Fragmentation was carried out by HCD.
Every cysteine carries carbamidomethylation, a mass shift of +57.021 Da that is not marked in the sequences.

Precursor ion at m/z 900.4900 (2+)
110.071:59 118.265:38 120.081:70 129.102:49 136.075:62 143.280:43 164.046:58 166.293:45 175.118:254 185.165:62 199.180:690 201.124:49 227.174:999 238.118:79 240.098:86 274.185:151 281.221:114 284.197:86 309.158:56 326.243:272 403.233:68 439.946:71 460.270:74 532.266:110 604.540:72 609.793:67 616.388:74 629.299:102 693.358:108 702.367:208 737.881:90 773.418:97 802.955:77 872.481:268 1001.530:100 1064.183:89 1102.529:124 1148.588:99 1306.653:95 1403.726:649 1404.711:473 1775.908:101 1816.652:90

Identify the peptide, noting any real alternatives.
LIVAPGTFEVQIEEVR
Reliability: 0.90

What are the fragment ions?
120.081: Imm-F; 175.118: y1; 199.180: a2; 227.174: b2; 274.185: y2; 284.197: internal IVA; 326.243: b3; 403.233: y3; 532.266: y4; 693.358: y12-H2O²⁺; 702.367: y12²⁺; 737.881: y13²⁺; 773.418: y6; 872.481: y7; 1001.530: y8; 1148.588: y9; 1306.653: y11; 1403.726: y12

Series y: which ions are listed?
y1, y2, y3, y4, y6, y7, y8, y9, y11, y12 and y13.

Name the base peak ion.
The ion at m/z 227.174 is b2, corresponding to the first 2 residues (LI), charge 1+.